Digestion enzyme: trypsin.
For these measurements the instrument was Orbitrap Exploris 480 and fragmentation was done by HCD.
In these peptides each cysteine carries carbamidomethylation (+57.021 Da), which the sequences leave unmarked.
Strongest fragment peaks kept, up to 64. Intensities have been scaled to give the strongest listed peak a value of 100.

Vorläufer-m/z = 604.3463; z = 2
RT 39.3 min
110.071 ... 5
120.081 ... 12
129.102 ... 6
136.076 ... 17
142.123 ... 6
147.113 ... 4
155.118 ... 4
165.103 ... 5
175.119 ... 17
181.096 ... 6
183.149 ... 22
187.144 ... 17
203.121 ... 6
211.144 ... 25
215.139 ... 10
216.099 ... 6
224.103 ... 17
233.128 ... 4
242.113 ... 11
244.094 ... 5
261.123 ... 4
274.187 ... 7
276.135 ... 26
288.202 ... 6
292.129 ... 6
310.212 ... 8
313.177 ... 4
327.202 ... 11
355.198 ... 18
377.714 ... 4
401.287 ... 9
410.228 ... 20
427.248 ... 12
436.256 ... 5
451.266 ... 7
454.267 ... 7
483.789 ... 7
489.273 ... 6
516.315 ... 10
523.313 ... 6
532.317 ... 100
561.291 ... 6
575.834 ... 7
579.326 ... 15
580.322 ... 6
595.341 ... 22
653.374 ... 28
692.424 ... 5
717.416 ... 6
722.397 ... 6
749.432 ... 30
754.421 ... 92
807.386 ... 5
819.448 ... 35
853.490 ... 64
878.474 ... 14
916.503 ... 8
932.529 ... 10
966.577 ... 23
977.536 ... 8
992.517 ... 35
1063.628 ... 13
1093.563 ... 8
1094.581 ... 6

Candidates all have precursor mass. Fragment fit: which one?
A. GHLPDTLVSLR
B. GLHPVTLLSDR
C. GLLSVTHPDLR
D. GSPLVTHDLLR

Option D. Number of matched b and y ions: 3 for A, 2 for B, 3 for C and 17 for D.

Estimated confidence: secure
Ion assignments: 110.071 [imm(H)], 175.119 [y1], 183.149 [internal-PL-CO], 211.144 [internal-PL], 224.103 [b3-H2O], 242.113 [b3], 288.202 [y2], 310.212 [internal-PLV], 327.202 [a4], 355.198 [b4], 377.714 [y6²⁺], 401.287 [y3], 427.248 [y7²⁺], 436.256 [b5-H2O], 451.266 [internal-LVTH], 454.267 [b5], 483.789 [y8²⁺], 516.315 [y4], 523.313 [y9-H2O²⁺], 532.317 [y9²⁺], 575.834 [y10²⁺], 595.341 [precursor-H2O²⁺], 653.374 [y5], 754.421 [y6], 853.490 [y7], 966.577 [y8], 1063.628 [y9]